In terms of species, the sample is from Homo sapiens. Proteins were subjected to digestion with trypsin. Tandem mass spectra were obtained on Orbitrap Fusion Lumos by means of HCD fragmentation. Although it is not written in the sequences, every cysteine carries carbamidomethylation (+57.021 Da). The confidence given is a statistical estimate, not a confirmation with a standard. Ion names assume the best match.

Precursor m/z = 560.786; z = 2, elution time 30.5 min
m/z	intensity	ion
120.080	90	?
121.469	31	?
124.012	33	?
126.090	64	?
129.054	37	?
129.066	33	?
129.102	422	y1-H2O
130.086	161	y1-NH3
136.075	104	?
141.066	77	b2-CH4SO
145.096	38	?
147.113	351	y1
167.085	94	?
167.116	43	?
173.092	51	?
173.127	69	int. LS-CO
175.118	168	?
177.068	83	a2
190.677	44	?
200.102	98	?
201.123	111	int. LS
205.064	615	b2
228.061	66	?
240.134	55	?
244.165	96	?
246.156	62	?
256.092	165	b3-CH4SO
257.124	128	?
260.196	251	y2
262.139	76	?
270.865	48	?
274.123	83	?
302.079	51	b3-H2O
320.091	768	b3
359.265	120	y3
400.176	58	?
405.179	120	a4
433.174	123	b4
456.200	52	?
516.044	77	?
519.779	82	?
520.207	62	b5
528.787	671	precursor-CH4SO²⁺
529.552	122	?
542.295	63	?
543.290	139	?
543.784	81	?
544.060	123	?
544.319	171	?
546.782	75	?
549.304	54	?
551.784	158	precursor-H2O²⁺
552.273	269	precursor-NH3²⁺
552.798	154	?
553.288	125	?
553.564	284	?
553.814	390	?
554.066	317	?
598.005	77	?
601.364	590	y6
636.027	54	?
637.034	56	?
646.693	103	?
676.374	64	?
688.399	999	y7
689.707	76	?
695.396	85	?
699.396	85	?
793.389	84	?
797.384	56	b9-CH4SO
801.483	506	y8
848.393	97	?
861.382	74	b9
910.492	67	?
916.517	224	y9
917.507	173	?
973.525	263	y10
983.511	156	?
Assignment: M[Oxidation]GDLSGGQVLK
P(correct): 99%
Chemical formula: C46H81N13O17S
Calculated mass: 1119.5594 Da
Precursor neutral mass: 1119.557 Da
Residues whose order the peaks leave open: G6-Q8